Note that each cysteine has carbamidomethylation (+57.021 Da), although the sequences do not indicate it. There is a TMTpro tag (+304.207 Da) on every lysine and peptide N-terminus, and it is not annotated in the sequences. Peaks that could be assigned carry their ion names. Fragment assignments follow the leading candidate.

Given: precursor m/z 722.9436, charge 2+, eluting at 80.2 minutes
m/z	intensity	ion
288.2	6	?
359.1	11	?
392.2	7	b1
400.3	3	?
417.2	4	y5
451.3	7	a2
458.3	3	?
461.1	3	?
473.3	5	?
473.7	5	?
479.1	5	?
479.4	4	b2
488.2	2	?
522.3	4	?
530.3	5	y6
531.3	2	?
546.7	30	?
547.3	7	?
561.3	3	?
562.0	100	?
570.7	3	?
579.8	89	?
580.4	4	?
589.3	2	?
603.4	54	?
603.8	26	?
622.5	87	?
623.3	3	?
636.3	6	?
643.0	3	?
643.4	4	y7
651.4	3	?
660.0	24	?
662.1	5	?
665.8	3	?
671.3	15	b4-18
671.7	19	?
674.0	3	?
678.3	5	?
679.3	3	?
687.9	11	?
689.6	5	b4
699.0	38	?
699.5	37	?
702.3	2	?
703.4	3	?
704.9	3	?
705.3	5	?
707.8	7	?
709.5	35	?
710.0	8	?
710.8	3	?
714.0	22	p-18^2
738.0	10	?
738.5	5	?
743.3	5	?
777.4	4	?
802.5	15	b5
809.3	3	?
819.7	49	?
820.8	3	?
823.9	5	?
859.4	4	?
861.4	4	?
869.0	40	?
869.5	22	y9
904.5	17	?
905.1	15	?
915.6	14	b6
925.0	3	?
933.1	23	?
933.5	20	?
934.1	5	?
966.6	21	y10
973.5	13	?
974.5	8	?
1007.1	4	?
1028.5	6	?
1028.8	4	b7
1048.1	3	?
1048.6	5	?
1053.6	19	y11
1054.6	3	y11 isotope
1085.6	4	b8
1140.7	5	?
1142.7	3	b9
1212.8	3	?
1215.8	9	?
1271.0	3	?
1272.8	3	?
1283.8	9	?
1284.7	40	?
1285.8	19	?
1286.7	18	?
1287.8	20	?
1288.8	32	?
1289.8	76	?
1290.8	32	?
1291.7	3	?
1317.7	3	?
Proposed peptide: SSPLLLIGGGAR (90%)
Mods: only the fixed ones | Molecular formula: C58[13C]7H114N16[15N]2O18 | Calculated mass: 1443.8734 Da | Share of listed intensity explained: 13% | Bonds covered: 9 of 11 | Residues the ladder does not order: G10-R12

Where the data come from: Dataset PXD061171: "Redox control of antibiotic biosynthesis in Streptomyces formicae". Species: Streptomyces formicae. The sample: material: whole-cell biomass; medium: SFM agar; time: 5 days growth. Proteolysis was carried out with trypsin. Note that the data were acquired on Orbitrap Eclipse with CID fragmentation. MS2 resolution: low (0.5 m/z tolerance).